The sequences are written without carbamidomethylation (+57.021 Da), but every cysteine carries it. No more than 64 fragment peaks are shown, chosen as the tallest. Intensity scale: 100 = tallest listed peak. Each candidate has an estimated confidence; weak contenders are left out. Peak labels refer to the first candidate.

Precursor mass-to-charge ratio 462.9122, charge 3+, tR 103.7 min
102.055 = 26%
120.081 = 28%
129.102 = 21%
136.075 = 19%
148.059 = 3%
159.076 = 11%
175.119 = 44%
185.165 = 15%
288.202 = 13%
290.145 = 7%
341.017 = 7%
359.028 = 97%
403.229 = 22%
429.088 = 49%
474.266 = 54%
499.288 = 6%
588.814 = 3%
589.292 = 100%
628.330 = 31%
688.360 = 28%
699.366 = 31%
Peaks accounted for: 589.29 y(5); 474.27 y(4); 175.12 y(1); 699.37 b(6); 628.33 b(5); 688.36 y(6); 102.06 imm. E; 403.23 y(3); 290.15 y(2); 499.29 b(4)
Possible peptides:
#1 KELQEAVDALDR (confident, 99%)
PTMs: none
Elemental formula: C58H99N17O22
Theoretical neutral mass: 1385.7151 Da
Explained intensity: 57%
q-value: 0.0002
Residues the ladder does not order: K1-Q4

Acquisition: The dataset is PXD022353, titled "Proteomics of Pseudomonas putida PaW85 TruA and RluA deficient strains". The origin of the sample is Pseudomonas putida KT2440. Protein cleavage by trypsin. The data come from LTQ Orbitrap XL.